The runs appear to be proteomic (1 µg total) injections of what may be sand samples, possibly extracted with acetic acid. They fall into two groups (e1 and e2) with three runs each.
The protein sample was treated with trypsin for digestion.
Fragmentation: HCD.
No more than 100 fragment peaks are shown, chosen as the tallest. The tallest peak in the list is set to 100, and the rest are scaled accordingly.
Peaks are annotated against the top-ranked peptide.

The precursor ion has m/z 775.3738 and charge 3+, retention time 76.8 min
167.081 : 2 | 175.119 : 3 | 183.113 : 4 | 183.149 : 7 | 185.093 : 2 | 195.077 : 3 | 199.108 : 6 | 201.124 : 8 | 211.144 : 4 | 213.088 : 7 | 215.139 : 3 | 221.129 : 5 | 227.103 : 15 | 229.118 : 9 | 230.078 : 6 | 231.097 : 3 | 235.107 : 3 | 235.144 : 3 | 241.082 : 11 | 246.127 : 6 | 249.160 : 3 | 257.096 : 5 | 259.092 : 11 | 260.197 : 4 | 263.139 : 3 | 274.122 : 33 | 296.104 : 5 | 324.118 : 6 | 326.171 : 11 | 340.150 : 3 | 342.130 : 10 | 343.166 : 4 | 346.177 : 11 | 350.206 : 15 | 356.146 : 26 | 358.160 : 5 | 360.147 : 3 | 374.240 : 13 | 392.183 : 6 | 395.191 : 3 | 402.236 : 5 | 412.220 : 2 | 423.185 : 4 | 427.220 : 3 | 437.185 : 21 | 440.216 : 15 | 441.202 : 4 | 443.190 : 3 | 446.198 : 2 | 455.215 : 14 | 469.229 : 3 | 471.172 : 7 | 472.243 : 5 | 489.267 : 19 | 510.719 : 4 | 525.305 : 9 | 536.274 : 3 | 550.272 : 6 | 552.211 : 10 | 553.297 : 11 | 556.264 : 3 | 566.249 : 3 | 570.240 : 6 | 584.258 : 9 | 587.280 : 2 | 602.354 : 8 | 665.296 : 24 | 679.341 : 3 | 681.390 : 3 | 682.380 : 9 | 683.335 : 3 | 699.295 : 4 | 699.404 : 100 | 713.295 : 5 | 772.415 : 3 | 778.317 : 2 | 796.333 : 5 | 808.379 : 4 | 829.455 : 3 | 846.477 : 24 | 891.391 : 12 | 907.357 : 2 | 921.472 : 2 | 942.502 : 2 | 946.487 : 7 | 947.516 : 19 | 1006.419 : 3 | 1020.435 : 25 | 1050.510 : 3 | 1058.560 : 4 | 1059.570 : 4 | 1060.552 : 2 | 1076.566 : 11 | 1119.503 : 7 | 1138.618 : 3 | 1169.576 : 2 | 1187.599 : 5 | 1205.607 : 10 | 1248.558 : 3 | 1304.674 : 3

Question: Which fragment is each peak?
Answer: {"PI-CO internal": 183.149, "DP-CO internal": 185.093, "PE-CO internal": 199.108, "LD-CO internal": 201.124, "PI internal": 211.144, "DP internal": 213.088, "PE internal": 227.103, "LD internal": 229.118, "DN internal": 230.078, "ET internal": 231.097, "EE-H2O internal": 241.082, "a2": 246.127, "EE internal": 259.092, "y2": 260.197, "b2": 274.122, "DPE-H2O internal": 324.118, "LDP internal": 326.171, "EEV-H2O internal": 340.150, "DPE internal": 342.130, "TFP internal": 346.177, "y6++": 350.206, "PEE internal": 356.146, "EEV internal": 358.160, "y3": 374.240, "YLD internal": 392.183, "b3": 437.185, "PIDN internal": 440.216, "LDPE internal": 455.215, "DPEE internal": 471.172, "y4-NH3": 472.243, "y4": 489.267, "b4": 550.272, "C(+57.02)YLD internal": 552.211, "PIDNL internal": 553.297, "PEEVE internal": 584.258, "y5": 602.354, "b5": 665.296, "y6-H2O": 681.390, "y6-NH3": 682.380, "y6": 699.404, "PEEVEE internal": 713.295, "y7": 846.477, "b7": 891.391, "y8": 947.516, "b8": 1020.435, "y9-H2O": 1058.560, "y9-H2O isotope": 1059.570, "y9": 1076.566, "b9": 1119.503, "y10-H2O": 1187.599, "y10": 1205.607, "y11": 1304.674}

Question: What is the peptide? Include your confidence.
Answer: LC(+57.02)YLDPEEVEETFPIDNLK, high, 99%
Further peaks fit a co-eluting peptide: VYVGGLPSDATSQELEEIFDR/3 at m/z 775.71, with y1 175.119, b2 263.139, y5 679.341, y6 808.379, y7 921.472, y8 1050.510